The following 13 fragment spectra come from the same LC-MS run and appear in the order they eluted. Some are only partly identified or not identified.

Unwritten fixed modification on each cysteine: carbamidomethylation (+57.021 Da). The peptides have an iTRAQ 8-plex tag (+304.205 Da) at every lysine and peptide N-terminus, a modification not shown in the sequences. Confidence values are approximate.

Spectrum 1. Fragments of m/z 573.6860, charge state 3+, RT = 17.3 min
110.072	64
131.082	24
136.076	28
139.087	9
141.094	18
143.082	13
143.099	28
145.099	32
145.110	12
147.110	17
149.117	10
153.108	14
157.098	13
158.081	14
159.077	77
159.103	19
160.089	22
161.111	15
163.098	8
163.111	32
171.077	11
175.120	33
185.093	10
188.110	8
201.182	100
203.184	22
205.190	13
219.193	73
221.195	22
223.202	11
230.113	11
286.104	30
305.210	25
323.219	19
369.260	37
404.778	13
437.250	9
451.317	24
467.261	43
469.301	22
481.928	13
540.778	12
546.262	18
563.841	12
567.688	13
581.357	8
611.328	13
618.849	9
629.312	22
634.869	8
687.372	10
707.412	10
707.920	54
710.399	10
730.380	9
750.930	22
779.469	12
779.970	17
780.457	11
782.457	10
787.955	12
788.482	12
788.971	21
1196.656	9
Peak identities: 451.317 is y1 +K | 782.457 is y4 +TTE | 369.260 is b1²⁺ +K | 404.778 is b2²⁺ +A | 469.301 is b3²⁺ +E | 634.869 is b6²⁺ +TTE | 567.688 is precursor-H2O³⁺
First choice: KAETTEK (90%)
Explained intensity: 9%
Bonds covered: 4 of 6
Protein: Beta-thymosin 3 (C7M84_021315, A0A423U8V3)
Organism: Penaeus vannamei

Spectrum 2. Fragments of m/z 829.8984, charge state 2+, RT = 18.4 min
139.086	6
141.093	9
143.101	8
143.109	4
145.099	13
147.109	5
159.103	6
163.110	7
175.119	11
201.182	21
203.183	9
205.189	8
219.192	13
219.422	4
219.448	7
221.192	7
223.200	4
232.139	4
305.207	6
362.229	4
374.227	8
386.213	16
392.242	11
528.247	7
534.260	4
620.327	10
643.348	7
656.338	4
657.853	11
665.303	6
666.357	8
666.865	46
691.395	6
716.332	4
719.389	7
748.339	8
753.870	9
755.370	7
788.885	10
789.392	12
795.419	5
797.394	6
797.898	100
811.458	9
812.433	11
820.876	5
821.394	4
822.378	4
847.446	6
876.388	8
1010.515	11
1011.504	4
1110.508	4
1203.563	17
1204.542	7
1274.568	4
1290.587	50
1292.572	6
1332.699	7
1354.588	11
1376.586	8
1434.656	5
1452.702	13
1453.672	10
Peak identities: 175.119 is y1 +R | 232.139 is y2 +G | 534.260 is y5 +SQS | 665.303 is y6 +M | 392.242 is b1 +S | 620.327 is b4 +GGN | 719.389 is b5 +V | 847.446 is b6 +Q | 748.339 is y7-CH4SO | 876.388 is y8-CH4SO | 691.395 is a5 | 797.898 is precursor-CH4SO²⁺ | 820.876 is precursor-H2O²⁺ | 821.394 is precursor-NH3²⁺
First choice: SGGNVQM(ox)MSQSGR (80%); or SGGNVQMM(ox)SQSGR (10%)
Same sequence; the site is what is uncertain.
Protein: Serine proteinase inhibitor 6 (C7M84_023697, A0A3R7MQC8)
Organism: Penaeus vannamei

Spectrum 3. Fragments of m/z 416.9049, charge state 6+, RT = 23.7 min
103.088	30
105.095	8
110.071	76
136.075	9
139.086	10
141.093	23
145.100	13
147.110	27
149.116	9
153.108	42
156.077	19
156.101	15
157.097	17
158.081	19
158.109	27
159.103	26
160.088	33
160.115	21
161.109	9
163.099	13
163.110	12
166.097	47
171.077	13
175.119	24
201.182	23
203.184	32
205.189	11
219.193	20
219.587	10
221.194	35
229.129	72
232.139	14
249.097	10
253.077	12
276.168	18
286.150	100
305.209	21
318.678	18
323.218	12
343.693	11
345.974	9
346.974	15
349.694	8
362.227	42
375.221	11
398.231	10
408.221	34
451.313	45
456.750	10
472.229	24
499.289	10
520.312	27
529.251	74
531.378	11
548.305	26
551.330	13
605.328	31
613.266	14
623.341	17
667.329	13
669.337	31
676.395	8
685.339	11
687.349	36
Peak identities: 451.313 is y1 +K | 362.227 is b1 +G | 499.289 is b2 +H | 318.678 is b3²⁺ +H | 375.221 is b4²⁺ +L | 456.750 is b5²⁺ +Y | 110.071 is immonium H | 136.075 is immonium Y | 305.209 is intact tag
First choice: GHHLYIKEEADSGK (90%)
Explained intensity: 16%
Bonds covered: 6 of 13
Protein: Transmembrane emp24 domain-containing protein (C7M84_005609, A0A3R7M9P9)
Organism: Penaeus vannamei

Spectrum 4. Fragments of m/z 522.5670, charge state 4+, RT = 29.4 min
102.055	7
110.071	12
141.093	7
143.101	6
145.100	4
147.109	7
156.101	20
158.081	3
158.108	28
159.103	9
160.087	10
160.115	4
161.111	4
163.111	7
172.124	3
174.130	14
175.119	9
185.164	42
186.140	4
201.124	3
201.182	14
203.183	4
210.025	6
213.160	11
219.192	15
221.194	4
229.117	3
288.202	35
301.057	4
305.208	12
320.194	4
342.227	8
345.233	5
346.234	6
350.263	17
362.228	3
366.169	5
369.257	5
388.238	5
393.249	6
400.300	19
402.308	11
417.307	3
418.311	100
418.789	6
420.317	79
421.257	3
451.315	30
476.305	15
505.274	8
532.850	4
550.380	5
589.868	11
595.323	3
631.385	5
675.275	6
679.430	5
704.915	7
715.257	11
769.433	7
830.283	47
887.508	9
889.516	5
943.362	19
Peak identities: 451.315 is y1 +K | 550.380 is y2 +V | 679.430 is y3 +E | 369.257 is b1²⁺ +K | 418.789 is b2²⁺ +V | 476.305 is b3²⁺ +D | 532.850 is b4²⁺ +L | 589.868 is b5²⁺ +N | 704.915 is b7²⁺ +TE | 769.433 is b8²⁺ +E | 631.385 is b6-H2O²⁺ | 102.055 is immonium E
First choice: KVDLNTEEVK (90%)
Explained intensity: 13%
Bonds covered: 8 of 9
Protein: NHL repeat-containing protein 2 (C7M84_002332, A0A3R7PW59)
Organism: Penaeus vannamei

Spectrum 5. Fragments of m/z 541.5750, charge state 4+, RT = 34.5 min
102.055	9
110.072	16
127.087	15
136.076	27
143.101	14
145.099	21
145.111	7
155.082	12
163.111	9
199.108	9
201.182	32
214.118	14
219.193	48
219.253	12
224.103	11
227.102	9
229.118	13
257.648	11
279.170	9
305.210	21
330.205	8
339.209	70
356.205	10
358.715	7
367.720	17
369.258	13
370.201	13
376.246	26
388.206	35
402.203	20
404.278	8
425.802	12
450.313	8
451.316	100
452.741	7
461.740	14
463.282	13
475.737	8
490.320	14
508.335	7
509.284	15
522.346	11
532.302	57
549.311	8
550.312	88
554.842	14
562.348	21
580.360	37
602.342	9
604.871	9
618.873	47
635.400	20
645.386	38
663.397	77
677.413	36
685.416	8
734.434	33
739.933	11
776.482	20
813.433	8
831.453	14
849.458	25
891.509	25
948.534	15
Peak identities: 451.316 is y1 +K | 685.416 is y3 +YA | 369.258 is b1²⁺ +K | 425.802 is b2²⁺ +L | 490.320 is b3²⁺ +E | 554.842 is b4²⁺ +E | 618.873 is b5²⁺ +Q | 739.933 is b7²⁺ +IE | 102.055 is immonium E | 136.076 is immonium Y | 305.210 is intact tag
First choice: KLEEQIEYAK (99%)
Explained intensity: 20%
Bonds covered: 7 of 9
Protein: Hrp65 protein (C7M84_020310, A0A423SCI3)
Organism: Penaeus vannamei
Probably mixed in: ASSILDGPEK [z=3] - 463.282 is b2 | 550.312 is b3 | 580.360 is y2 | 663.397 is b4 | 677.413 is y3 | 734.434 is y4 | 776.482 is b5 | 849.458 is y5 | 891.509 is b6

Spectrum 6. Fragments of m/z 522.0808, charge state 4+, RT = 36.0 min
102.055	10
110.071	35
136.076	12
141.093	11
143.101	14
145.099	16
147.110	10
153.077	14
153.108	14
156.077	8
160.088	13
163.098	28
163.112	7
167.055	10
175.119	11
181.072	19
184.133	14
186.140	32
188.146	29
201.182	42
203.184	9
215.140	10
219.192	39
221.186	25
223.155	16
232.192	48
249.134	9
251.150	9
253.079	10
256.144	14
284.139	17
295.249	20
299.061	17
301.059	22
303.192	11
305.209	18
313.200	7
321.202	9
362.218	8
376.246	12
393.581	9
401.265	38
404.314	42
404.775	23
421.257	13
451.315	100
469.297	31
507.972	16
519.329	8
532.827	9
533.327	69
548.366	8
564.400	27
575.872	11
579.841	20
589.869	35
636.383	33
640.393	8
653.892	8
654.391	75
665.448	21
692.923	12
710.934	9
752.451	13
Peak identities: 451.315 is y1 +K | 564.400 is y2 +I | 665.448 is y3 +T | 376.246 is b1 +A | 404.775 is b2²⁺ +K | 469.297 is b3²⁺ +E | 533.327 is b4²⁺ +Q | 589.869 is b5²⁺ +L | 654.391 is b6²⁺ +E | 710.934 is b7²⁺ +I | 752.451 is b8-H2O²⁺ | 102.055 is immonium E | 305.209 is intact tag
First choice: AKEQLEITIK (99%)
Explained intensity: 34%
Bonds covered: 9 of 9

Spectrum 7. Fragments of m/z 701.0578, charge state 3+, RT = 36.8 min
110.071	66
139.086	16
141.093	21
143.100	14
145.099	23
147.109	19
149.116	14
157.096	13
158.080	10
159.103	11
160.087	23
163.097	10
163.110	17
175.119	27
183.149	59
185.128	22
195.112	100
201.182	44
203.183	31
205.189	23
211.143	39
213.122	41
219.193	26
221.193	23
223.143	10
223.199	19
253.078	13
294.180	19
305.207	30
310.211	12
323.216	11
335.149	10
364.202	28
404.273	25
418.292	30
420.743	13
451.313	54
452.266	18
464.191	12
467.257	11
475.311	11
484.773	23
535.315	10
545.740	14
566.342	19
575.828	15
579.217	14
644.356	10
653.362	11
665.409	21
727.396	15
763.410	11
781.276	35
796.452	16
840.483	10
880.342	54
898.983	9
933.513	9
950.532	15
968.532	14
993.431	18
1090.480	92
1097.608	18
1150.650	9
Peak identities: 451.313 is y1 +K | 566.342 is y2 +D | 665.409 is y3 +V | 796.452 is y4 +M | 933.513 is y5 +H | 467.257 is y5²⁺ | 418.292 is b1 +L | 475.311 is b2 +G | 727.396 is b4 +HD | 364.202 is b4²⁺ | 840.483 is b5 +L | 420.743 is b5²⁺ | 968.532 is b6 +Q | 484.773 is b6²⁺ | 653.362 is b9²⁺ +LSH | 950.532 is b6-H2O | 1150.650 is b8-H2O | 575.828 is b8-H2O²⁺ | 644.356 is b9-H2O²⁺ | 110.071 is immonium H
First choice: LGHDLQLSHMVDK (99%)
Explained intensity: 27%
Bonds covered: 10 of 12
Protein: Regucalcin (C7M84_013350, A0A423SWB6)
Organism: Penaeus vannamei

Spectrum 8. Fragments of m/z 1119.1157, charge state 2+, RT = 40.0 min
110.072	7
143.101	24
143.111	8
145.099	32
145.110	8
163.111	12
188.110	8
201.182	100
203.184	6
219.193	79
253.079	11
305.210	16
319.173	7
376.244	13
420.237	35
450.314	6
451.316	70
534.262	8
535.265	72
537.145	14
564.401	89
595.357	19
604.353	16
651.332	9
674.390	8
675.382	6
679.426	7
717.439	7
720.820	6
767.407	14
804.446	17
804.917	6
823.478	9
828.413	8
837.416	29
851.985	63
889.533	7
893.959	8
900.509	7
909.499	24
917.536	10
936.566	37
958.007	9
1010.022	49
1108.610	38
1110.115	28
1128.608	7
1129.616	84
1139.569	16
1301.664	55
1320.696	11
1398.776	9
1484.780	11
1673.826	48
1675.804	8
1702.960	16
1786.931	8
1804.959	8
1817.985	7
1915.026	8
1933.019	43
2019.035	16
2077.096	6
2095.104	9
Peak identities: 451.316 is y1 +K | 564.401 is y2 +I | 679.426 is y3 +D | 823.478 is y5 +GS | 936.566 is y6 +L | 1108.610 is y8 +GD | 1320.696 is y10 +PD | 1702.960 is y13 +IRL | 851.985 is y13²⁺ | 1817.985 is y14 +D | 909.499 is y14²⁺ | 420.237 is b1 +D | 535.265 is b2 +D | 804.446 is b4 +IR | 917.536 is b5 +L | 1129.616 is b7 +PD | 1301.664 is b9 +GD | 651.332 is b9²⁺ | 1673.826 is b13 | 837.416 is b13²⁺ | 1786.931 is b14 +I | 893.959 is b14²⁺ | 900.509 is b5-NH3 | 828.413 is b13-H2O²⁺ | 889.533 is a5 | 1110.115 is precursor-H2O²⁺ | 305.210 is intact tag
First choice: DDIRLPDGDLGSDIK (99%)
Explained intensity: 56%
Bonds covered: 10 of 14
Protein: Eukaryotic translation initiation factor 5A (C7M84_016357, M9WSX9)
Organism: Penaeus vannamei

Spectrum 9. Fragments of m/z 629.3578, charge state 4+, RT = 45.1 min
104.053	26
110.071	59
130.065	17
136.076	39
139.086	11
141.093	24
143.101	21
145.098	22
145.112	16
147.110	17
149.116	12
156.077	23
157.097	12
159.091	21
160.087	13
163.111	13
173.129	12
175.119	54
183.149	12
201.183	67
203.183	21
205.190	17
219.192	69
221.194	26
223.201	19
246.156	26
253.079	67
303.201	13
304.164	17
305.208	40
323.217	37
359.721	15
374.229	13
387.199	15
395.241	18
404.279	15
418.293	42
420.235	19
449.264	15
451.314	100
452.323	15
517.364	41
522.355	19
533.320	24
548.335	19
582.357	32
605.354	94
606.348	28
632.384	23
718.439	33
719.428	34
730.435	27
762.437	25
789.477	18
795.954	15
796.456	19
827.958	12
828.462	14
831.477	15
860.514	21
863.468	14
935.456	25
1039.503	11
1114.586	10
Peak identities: 451.314 is y1 +K | 582.357 is y2 +M | 762.437 is y10²⁺ | 827.958 is y11²⁺ +M | 863.468 is y12²⁺ +A | 449.264 is b2 +SG | 548.335 is b3 +V | 605.354 is b4 +G | 718.439 is b5 +I | 789.477 is b6 +A | 860.514 is b7 +A | 730.435 is y10-CH4SO²⁺ | 795.954 is y11-CH4SO²⁺ | 831.477 is y12-CH4SO²⁺ | 104.053 is immonium M | 796.456 is y11-CH4SO²⁺+i | 828.462 is y11²⁺+i
First choice: SGVGIAAMSVM(ox)RPELIMK (80%); or SGVGIAAM(ox)SVMRPELIMK (10%); or SGVGIAAMSVMRPELIM(ox)K (5%)
Same sequence; the site is what is uncertain.

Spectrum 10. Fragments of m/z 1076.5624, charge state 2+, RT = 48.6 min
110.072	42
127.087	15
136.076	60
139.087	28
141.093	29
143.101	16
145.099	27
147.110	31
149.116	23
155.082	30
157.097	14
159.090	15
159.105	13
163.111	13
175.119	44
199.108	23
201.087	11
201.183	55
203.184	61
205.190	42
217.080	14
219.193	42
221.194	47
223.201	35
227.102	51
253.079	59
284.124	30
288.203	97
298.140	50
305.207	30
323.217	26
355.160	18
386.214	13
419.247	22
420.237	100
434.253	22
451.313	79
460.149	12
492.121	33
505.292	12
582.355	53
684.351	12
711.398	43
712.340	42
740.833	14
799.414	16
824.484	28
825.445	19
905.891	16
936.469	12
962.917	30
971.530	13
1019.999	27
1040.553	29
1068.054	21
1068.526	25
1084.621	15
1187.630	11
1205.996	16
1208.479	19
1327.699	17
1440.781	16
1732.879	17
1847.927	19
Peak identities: 175.119 is y1 +R | 288.203 is y2 +L | 971.530 is y8 | 1084.621 is y9 +L | 1327.699 is y11 +NE | 1440.781 is y12 +I | 1732.879 is y14 +YE | 420.237 is b1 +D | 712.340 is b3 +YE | 825.445 is b4 +I | 1068.526 is b6 +NE | 1847.927 is b13-NH3 | 684.351 is a3 | 1068.054 is precursor-NH3²⁺ | 136.076 is immonium Y
First choice: DYEINELNIQVNDLR (99%)
Explained intensity: 27%
Bonds covered: 7 of 14

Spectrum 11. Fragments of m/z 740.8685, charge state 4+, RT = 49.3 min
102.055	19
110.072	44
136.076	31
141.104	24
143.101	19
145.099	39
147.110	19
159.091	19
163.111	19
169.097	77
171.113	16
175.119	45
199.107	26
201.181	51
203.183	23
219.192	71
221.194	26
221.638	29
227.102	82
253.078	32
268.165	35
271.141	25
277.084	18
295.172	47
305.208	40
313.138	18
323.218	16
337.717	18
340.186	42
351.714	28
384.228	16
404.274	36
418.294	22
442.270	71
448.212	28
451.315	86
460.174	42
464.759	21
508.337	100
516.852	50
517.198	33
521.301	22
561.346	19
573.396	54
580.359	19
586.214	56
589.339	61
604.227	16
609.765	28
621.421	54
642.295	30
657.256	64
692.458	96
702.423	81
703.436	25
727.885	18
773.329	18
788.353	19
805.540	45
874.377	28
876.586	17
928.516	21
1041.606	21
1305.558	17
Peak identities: 175.119 is y1 +R | 448.212 is y4 +SAD | 642.295 is y6 +GH | 773.329 is y7 +M | 874.377 is y8 +T | 609.765 is y11²⁺ +TNE | 1305.558 is y12 +S | 442.270 is b1 +H | 221.638 is b1²⁺ | 589.339 is b2 +F | 295.172 is b2²⁺ | 702.423 is b3 +I | 351.714 is b3²⁺ | 928.516 is b5 +PE | 464.759 is b5²⁺ | 1041.606 is b6 +L | 521.301 is b6²⁺ | 313.138 is y6-NH3²⁺ | 561.346 is a2 | 268.165 is internal-PAV | 340.186 is internal-IPE | 102.055 is immonium E | 110.072 is immonium H
First choice: HFIPELPAVAEFSTNETMGHSADR (99%)
Explained intensity: 33%
Bonds covered: 12 of 23
Protein: Trifunctional enzyme subunit beta, mitochondrial (C7M84_022086, A0A423U7W2)
Organism: Penaeus vannamei

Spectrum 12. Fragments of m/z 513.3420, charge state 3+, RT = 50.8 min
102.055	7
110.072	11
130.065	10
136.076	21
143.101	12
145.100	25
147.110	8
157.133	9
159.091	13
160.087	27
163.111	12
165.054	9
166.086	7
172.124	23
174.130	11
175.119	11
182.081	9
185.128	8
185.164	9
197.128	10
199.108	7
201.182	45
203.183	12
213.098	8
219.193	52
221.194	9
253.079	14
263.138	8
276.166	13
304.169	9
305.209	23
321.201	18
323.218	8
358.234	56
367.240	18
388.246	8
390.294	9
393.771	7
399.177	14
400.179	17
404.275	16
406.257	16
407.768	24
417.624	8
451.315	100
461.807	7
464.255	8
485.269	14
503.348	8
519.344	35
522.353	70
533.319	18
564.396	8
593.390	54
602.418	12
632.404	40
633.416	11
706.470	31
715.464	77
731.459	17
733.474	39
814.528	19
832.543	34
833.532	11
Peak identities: 451.315 is y1 +K | 522.353 is y2 +A | 593.390 is y3 +A | 706.470 is y4 +L | 406.257 is b1 +T | 519.344 is b2 +L | 733.474 is b4 +LT | 832.543 is b5 +V | 715.464 is b4-H2O | 814.528 is b5-H2O | 305.209 is intact tag
First choice: TLLTVLAAK (99%)
Explained intensity: 39%
Bonds covered: 7 of 8
Protein: Solute carrier family 46 member 3 (C7M84_025547, A0A3R7QK01)
Organism: Penaeus vannamei

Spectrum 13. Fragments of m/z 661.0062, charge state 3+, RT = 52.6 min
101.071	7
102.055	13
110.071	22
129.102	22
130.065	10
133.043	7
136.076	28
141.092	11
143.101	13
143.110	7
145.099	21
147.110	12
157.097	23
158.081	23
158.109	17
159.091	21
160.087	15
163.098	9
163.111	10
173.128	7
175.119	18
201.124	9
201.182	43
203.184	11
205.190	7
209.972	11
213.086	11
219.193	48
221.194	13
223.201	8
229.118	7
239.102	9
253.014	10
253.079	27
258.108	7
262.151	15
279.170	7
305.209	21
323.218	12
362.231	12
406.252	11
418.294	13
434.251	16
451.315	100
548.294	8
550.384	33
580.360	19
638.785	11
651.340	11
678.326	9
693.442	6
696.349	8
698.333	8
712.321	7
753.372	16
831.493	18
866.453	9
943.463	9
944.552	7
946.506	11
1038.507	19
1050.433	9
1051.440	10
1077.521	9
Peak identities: 175.119 is y1 +R | 262.151 is y2 +S | 678.326 is y6 | 651.340 is b3 +SVC | 1077.521 is b7 | 133.043 is immonium C(cam)
First choice: SVCPDVDIIMGLDSR (90%)
Explained intensity: 7%
Bonds covered: 5 of 14
Protein: Adenine phosphoribosyltransferase (C7M84_010942, A0A3R7Q7V2)
Organism: Penaeus vannamei

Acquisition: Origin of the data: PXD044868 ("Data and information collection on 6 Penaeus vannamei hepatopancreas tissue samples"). The biological material was derived from Penaeus vannamei. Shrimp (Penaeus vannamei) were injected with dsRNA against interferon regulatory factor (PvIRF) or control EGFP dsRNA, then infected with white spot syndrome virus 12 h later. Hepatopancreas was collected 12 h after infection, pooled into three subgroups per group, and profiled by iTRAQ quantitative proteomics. The sample: material: hepatopancreas; treatment: white spot syndrome virus infection; time: 12 h post infection. Digestion was done with trypsin. For these measurements the instrument was Q Exactive HF.